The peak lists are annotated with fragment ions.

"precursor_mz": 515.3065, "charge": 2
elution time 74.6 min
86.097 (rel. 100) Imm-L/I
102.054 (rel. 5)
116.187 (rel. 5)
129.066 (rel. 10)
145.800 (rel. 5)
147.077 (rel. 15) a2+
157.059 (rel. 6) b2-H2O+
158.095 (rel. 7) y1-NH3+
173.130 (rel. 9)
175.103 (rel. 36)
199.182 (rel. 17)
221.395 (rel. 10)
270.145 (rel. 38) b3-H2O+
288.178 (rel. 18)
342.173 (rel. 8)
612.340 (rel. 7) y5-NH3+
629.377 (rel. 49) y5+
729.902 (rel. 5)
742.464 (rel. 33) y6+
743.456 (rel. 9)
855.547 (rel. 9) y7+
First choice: SSLLNNLLR
Confidence: tentative
Next best: SSILNNLLR (tentative)
Leucine and isoleucine cannot be told apart here.
Measured neutral mass: 1028.598 Da

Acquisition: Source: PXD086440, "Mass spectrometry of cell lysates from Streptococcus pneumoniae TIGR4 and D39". The study's record names Streptococcus pneumoniae TIGR4 and Streptococcus pneumoniae D39. Experimental condition: strain: TIGR4; genotype: wild type; material: cell lysate; extract: size-exclusion fractions 4-5, >10 kDa, SDS-PAGE band. The digesting enzyme was trypsin. Instrument = Q Exactive HF.